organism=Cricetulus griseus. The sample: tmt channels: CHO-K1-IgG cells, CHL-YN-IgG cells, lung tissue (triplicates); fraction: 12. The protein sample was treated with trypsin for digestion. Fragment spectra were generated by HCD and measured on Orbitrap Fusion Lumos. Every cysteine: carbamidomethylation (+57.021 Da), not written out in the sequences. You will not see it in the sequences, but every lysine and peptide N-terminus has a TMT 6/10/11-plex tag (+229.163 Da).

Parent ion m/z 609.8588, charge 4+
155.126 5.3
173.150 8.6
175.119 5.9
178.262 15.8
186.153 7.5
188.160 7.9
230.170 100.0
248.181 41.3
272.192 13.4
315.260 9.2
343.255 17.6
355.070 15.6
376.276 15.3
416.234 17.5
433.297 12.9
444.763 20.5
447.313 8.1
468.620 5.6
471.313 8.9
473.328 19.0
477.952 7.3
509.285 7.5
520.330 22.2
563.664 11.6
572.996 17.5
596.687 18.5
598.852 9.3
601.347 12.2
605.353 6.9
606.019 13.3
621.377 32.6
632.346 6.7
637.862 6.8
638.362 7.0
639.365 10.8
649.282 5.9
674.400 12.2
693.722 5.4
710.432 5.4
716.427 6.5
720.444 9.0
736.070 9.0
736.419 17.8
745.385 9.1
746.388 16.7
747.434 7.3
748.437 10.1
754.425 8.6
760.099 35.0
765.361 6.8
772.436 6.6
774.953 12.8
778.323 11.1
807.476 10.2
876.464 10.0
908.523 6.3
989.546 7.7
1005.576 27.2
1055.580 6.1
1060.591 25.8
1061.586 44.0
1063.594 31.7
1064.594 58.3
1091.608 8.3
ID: ADKDEGKPTSVTSGK
Confidence in the match: 99%
Modifications: only the fixed ones
Formula: C94[13C]16H186N22[15N]4O34
Calculated monoisotopic mass: 2435.4043 Da
Error: +0.7 ppm
Bond coverage: 11 of 14
Protein: MICOS complex subunit MIC60 (Immt, A0A9J7GG24)
Protein positions: 168-182
Neutral mass: 2435.406 Da
Order taken from the database: A1-D2, K3-D4, G6-K7
Peak assignments: 230.170 [intact tag], 621.377 [y4+], 1005.576 [y8+], 520.330 [y3+], 444.763 [b4++], 416.234 [b2+], 572.996 [b10+++], 376.276 [y1+], 606.019 [b11+++], 433.297 [y2+], 774.953 [y11++], 674.400 [y13+++], 807.476 [y6+], 720.444 [y5+], 509.285 [b5++], 477.952 [b7+++], 605.353 [parent-H2O++++], 716.427 [b7++], 908.523 [y7+], 710.432 [y10++]